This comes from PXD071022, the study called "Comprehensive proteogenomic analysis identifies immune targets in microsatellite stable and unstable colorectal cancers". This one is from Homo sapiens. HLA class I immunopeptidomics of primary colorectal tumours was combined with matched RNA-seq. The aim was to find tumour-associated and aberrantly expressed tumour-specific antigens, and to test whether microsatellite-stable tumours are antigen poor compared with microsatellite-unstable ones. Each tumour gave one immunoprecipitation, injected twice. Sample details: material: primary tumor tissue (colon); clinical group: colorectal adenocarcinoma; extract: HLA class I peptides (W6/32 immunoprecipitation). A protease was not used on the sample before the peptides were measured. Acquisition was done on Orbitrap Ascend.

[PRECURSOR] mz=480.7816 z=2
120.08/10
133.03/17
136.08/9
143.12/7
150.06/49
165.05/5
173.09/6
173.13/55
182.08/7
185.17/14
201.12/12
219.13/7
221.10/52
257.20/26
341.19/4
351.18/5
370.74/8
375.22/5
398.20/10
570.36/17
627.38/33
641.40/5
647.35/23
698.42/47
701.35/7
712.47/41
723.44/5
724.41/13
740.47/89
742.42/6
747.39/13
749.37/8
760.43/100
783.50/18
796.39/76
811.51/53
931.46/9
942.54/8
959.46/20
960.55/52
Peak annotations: 150.06 y1, 221.10 y2, 257.20 b2, 570.36 b5, 627.38 b6, 740.47 b7, 370.74 b7^2, 811.51 b8, 723.44 b7-NH3, 712.47 a7, 783.50 a8, 960.55 precursor
Rank 1: KKAEIGIAM
Conf.: 0.99
Calculated mass: 959.5474 Da | Bonds covered: 5 of 8 | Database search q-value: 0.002 | Neutral mass: 959.549 Da | Stretches of unproven order: A3-I5